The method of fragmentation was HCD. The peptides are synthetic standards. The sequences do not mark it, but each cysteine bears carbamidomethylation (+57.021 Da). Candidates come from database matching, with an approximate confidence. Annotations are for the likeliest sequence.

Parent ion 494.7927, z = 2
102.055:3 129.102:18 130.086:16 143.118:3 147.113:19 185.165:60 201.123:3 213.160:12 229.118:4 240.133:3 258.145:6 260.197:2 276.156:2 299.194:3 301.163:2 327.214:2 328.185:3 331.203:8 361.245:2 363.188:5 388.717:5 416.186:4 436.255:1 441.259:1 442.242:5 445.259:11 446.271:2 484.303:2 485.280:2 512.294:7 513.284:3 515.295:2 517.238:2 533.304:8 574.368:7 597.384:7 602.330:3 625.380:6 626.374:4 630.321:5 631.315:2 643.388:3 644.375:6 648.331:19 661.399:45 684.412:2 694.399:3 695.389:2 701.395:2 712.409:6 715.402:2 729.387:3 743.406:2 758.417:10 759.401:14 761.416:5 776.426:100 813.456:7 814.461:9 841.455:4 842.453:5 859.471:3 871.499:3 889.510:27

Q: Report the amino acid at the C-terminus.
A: Lysine (K)

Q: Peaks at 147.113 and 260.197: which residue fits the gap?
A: The spacing of 113.084 matches leucine or isoleucine (L/I), whose residue mass is 113.084.

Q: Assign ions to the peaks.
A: 147.113 -> y1 +K, 260.197 -> y2 +L, 361.245 -> y3 +T, 574.368 -> y5 +GR, 661.399 -> y6 +S, 331.203 -> y6++, 776.426 -> y7 +D, 388.717 -> y7++, 889.510 -> y8 +L, 445.259 -> y8++, 213.160 -> b2 +VL, 328.185 -> b3 +D, 729.387 -> b7, 129.102 -> y1-H2O, 130.086 -> y1-NH3, 643.388 -> y6-H2O, 644.375 -> y6-NH3, 758.417 -> y7-H2O, 759.401 -> y7-NH3, 871.499 -> y8-H2O, 436.255 -> y8-H2O++, 185.165 -> a2, 701.395 -> a7, 201.123 -> int(LD-CO), 229.118 -> int(LD), 301.163 -> int(SGR), 416.186 -> int(DSGR)

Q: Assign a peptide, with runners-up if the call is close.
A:
#1 VLDSGRTLK - 0.99

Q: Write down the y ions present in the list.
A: y1, y2, y3, y5, y6, y7 and y8.